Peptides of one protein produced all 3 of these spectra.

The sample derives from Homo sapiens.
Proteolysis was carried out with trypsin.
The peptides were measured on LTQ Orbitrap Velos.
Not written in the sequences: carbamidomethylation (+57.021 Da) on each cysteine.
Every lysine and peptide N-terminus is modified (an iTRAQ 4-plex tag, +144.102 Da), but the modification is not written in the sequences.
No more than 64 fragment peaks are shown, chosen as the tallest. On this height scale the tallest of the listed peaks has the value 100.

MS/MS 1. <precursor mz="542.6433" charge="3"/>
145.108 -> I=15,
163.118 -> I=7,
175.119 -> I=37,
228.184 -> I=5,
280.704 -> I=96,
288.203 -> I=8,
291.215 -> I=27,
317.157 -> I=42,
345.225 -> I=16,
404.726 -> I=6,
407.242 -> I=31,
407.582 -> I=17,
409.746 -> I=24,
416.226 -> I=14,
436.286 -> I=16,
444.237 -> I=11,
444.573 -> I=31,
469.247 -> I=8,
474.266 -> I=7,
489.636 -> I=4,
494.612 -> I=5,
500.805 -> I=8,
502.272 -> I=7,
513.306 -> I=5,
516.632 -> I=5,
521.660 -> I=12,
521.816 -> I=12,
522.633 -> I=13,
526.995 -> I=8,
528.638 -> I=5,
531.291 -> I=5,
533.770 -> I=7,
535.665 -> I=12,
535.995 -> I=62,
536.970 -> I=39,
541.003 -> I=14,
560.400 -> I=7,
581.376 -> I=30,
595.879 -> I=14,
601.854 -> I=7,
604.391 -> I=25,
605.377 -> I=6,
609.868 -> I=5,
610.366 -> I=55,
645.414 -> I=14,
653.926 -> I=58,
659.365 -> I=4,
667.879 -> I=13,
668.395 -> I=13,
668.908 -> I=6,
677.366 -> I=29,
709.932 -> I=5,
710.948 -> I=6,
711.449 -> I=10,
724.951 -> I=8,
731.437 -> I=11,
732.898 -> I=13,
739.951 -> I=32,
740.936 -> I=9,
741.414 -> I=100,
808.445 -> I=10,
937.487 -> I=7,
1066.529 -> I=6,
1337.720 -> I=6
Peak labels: 291.22 y1; 560.40 y3; 280.70 y3 2+; 345.23 y4 2+; 409.75 y5 2+; 474.27 y6 2+; 610.37 y7 2+; 407.24 y7 3+; 667.88 y8 2+; 808.45 b4; 404.73 b4 2+; 937.49 b5; 469.25 b5 2+; 1066.53 b6; 533.77 b6 2+; 601.85 y7-NH3 2+; 536.97 precursor-NH3 3+; 531.29 int(KEE); 145.11 whole tag; 407.58 y7 3+ isotope
Putative IDs:
1. FDKEEEIRK, 0.99

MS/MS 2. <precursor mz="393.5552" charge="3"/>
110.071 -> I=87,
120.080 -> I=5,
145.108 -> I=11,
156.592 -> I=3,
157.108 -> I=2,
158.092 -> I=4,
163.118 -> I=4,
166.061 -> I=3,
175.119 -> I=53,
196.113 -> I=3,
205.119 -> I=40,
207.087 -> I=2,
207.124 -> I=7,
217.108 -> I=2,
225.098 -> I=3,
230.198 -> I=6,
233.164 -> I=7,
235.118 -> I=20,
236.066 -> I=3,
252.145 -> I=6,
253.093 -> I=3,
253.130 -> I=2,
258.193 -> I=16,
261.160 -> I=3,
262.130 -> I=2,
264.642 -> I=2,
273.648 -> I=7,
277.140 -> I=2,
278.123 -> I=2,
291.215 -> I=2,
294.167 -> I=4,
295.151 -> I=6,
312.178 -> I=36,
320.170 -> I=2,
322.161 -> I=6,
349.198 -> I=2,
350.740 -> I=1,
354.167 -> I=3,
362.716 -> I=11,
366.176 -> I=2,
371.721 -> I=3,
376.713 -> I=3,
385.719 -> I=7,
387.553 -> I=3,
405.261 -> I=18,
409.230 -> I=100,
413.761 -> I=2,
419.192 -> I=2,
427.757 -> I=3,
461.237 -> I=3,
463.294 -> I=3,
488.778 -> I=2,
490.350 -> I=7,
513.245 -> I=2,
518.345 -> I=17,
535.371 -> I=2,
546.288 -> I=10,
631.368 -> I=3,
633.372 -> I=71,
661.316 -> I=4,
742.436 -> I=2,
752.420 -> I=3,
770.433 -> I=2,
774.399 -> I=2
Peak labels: 175.12 y1; 312.18 y2; 156.59 y2 2+; 409.23 y3; 205.12 y3 2+; 546.29 y4; 273.65 y4 2+; 661.32 y5; 774.40 y6; 461.24 y7 2+; 258.19 b1; 405.26 b2; 518.35 b3; 633.37 b4; 770.43 b5; 385.72 b5 2+; 157.11 y1-H2O; 158.09 y1-NH3; 294.17 y2-H2O; 295.15 y2-NH3; 752.42 b5-H2O; 376.71 b5-H2O 2+; 230.20 a1; 490.35 a3; 742.44 a5; 387.55 precursor-H2O 3+; 207.12 int(HP-CO); 225.10 int(DH-CO); 233.16 int(FL-CO); 235.12 int(HP); 253.09 int(DH); 261.16 int(FL); 366.18 int(LDH); 513.25 int(FLDH); 110.07 imm(H); 120.08 imm(F); 145.11 whole tag
Putative IDs:
1. LFLDHPHR, 0.99

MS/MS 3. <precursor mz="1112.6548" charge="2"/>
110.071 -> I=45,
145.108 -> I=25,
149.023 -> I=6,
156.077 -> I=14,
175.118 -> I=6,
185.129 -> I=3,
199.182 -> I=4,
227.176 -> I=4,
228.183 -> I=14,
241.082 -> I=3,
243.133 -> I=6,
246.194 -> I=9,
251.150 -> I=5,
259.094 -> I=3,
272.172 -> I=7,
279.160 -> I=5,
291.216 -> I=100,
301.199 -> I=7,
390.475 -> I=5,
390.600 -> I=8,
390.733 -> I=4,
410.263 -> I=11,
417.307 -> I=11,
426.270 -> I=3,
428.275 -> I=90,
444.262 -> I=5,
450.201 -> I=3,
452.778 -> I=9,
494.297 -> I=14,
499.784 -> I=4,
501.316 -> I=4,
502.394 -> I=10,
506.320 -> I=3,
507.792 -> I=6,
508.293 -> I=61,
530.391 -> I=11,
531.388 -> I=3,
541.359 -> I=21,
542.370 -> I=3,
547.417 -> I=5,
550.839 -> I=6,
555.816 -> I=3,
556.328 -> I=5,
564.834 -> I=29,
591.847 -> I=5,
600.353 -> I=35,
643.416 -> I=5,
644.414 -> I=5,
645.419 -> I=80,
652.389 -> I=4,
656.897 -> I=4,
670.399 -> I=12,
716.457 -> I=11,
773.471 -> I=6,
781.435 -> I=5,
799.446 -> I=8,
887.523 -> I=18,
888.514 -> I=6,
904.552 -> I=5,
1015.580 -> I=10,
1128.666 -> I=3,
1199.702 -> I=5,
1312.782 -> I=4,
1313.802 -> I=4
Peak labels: 291.22 y1; 428.28 y2; 541.36 y3; 670.40 y4; 799.45 y5; 417.31 b1; 530.39 b2; 645.42 b3; 716.46 b4; 773.47 b5; 887.52 b6; 1015.58 b7; 1128.67 b8; 564.83 b8 2+; 1199.70 b9; 600.35 b9 2+; 1312.78 b10; 656.90 b10 2+; 410.26 y2-H2O; 652.39 y4-H2O; 781.44 y5-H2O; 556.33 b8-NH3 2+; 591.85 b9-NH3 2+; 502.39 a2; 185.13 int(LA); 199.18 int(LI-CO); 227.18 int(LI); 241.08 int(EE-H2O); 243.13 int(IE); 251.15 int(LH); 259.09 int(EE); 426.27 int(QLAL); 110.07 imm(H); 145.11 whole tag; 531.39 b2 isotope; 542.37 y3 isotope; 888.51 b6 isotope; 1313.80 b10 isotope
Putative IDs:
1. KLDAGNQLALIEELHK, 0.99

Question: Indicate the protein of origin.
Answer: Stalled ribosome sensor GCN1 (GCN1, Q92616).